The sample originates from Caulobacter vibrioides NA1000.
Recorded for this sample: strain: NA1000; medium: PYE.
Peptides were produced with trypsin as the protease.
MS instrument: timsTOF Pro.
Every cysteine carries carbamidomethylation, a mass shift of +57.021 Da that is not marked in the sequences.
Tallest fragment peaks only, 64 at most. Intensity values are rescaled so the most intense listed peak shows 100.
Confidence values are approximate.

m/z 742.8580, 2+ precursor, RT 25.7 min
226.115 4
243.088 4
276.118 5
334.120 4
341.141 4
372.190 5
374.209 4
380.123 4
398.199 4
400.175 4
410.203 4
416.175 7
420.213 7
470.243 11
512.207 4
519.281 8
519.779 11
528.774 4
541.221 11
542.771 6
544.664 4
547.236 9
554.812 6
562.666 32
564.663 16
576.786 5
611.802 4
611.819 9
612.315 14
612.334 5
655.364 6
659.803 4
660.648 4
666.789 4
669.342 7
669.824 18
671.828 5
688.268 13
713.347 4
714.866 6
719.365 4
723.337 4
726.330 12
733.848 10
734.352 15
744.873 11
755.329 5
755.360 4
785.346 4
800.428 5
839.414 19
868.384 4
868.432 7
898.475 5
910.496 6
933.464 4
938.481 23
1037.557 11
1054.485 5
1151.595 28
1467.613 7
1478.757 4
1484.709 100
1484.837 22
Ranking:
* DGRPHYLVVNADE | near certain
Error: -2.8 ppm
Explained intensity: 45%
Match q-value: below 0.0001
Protein: NADH-quinone oxidoreductase subunit F (nuoF, A0A0H3C9B9)
Position in protein: 78-90
Organism: Caulobacter vibrioides
Order not shown by the fragments: D1-Y6
Explained peaks: y3 (334.120), b7^2 (420.213), b9^2 (519.281), b9^2 13C (519.779), y5 (547.236), b11^2 (611.819), b12^2 (669.342), b6 (726.330), precursor-H2O^2 (733.848), precursor-NH3^2 (734.352), b7 (839.414), b8 (938.481), b9 (1037.557), b10 (1151.595), precursor (1484.709)